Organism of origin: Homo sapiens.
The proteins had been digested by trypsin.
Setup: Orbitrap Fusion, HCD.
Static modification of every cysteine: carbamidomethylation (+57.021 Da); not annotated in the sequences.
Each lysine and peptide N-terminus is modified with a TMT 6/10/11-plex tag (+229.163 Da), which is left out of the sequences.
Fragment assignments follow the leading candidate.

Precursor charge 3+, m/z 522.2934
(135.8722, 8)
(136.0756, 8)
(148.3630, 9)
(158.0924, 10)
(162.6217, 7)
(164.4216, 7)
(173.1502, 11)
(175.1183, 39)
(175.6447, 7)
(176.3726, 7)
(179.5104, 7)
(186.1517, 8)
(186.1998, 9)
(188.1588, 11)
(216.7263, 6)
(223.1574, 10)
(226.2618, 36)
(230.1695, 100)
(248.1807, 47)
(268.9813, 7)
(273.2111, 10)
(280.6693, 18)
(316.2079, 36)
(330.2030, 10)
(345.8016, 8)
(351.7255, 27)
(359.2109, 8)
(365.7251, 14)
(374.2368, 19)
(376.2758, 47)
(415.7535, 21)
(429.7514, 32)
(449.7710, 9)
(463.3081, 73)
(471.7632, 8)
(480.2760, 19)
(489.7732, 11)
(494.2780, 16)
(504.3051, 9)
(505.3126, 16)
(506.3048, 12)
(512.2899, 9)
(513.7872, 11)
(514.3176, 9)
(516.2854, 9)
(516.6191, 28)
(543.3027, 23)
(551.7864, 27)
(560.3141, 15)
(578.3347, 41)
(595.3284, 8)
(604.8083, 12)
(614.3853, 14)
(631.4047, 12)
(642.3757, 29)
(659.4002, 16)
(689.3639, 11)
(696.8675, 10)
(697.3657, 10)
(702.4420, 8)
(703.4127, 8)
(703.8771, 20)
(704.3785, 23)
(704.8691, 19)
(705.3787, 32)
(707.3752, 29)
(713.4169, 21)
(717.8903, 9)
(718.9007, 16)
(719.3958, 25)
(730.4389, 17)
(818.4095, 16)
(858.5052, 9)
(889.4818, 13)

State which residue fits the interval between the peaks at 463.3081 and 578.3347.
Difference 115.0266, in line with aspartate (D) (residue mass 115.0269).

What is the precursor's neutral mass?
1563.858 Da [(m/z − 1.00728) × 3].

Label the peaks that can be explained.
ion	m/z
y1	376.2758
y2	463.3081
y3	578.3347
y4	707.3752
b3 2+	280.6693
b4	659.4002
b4 2+	330.2030
b5	730.4389
b5 2+	365.7251
b6	858.5052
b6 2+	429.7514
b7 2+	494.2780
b8 2+	551.7864
y3-H2O	560.3141
y4-H2O	689.3639
y5-NH3	818.4095
b3-NH3	543.3027
b4-NH3	642.3757
b5-NH3	713.4169
a4	631.4047
a5	702.4420
p-H2O 3+	516.2854
p-NH3 3+	516.6191
intact tag	230.1695

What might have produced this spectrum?
- RSSVAQEDSK (high)